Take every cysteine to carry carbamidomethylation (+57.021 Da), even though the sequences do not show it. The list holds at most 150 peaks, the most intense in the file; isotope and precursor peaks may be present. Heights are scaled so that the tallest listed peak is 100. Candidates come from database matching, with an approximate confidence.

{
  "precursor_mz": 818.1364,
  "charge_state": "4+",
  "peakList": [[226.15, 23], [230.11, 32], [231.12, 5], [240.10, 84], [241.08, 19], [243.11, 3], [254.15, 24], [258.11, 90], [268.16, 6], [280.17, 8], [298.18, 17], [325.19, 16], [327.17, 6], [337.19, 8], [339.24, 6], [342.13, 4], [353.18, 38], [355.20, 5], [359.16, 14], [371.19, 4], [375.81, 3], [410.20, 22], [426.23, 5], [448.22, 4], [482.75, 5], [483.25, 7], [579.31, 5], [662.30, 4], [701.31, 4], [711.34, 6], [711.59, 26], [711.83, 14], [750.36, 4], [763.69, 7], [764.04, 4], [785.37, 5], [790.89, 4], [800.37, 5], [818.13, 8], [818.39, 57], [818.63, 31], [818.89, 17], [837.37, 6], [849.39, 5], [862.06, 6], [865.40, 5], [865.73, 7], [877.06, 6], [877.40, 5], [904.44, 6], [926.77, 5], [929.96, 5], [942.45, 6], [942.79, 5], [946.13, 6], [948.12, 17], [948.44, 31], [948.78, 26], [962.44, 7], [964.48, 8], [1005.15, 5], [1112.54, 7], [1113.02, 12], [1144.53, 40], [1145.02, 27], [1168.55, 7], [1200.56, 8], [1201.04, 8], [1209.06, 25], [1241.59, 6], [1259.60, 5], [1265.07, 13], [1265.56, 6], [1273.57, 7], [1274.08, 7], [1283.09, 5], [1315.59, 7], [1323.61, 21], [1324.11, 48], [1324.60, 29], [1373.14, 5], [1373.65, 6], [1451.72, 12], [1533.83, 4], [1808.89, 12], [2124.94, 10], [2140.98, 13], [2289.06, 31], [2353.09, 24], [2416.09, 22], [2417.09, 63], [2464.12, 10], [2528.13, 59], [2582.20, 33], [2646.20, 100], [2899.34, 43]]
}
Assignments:
- 230.11: a2
- 231.12: a2 iso1
- 240.10: b2-H2O
- 241.08: b2-NH3
- 254.15: GPV internal
- 258.11: b2
- 268.16: LGP internal
- 280.17: PVT-H2O internal
- 298.18: PVT internal
- 353.18: b3-H2O
- 355.20: GPVT internal
- 359.16: TQE internal
- 371.19: b3
- 410.20: b4-H2O
- 426.23: PVTQ internal
- 482.75: y8 2+
- 662.30: y11 2+
- 790.89: y13 2+
- 818.13: p 4+
- 904.44: y15 2+
- 948.12: y23 3+
- 964.48: y8
- 1112.54: b10-NH3
- 1144.53: y18 2+
- 1145.02: b19-NH3 2+
- 1200.56: y19-NH3 2+
- 1209.06: y19 2+
- 1323.61: y11
- 1373.14: y22 2+
- 1373.65: y22 2+ iso1
- 1451.72: y12
- 2140.98: y17
- 2289.06: b19-NH3
- 2353.09: y19-CH4SO
- 2417.09: y19
- 2528.13: y20-NH3
- 2582.20: y21-CH4SO
- 2646.20: y21
- 2899.34: y24
Leading candidate: EQLGPVTQEFW(+31.99)DNLEKETEGLRQEM(+15.99)SK, 85%
Monoisotopic mass: 3268.5194 Da
Error: -0.9 ppm
Backbone bonds with an ion: 13 of 26
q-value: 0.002
Protein: Apolipoprotein A-I (APOA1, P02647)
Protein positions: 86-112
Order taken from the database: E1-Q2, T7-Q8, W11-D12, N13-L14, E17-E19, G20-K27

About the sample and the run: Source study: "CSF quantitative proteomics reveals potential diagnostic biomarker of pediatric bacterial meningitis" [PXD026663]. organism=Homo sapiens. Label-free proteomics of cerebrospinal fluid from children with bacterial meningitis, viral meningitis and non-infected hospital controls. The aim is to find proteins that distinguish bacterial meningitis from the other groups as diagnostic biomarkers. Sample details: material: cerebrospinal fluid. Digest: trypsin. The peptides were measured on Q Exactive. These are deconvoluted peaks, so an ion of higher charge, the precursor included, can appear at its 1+ m/z.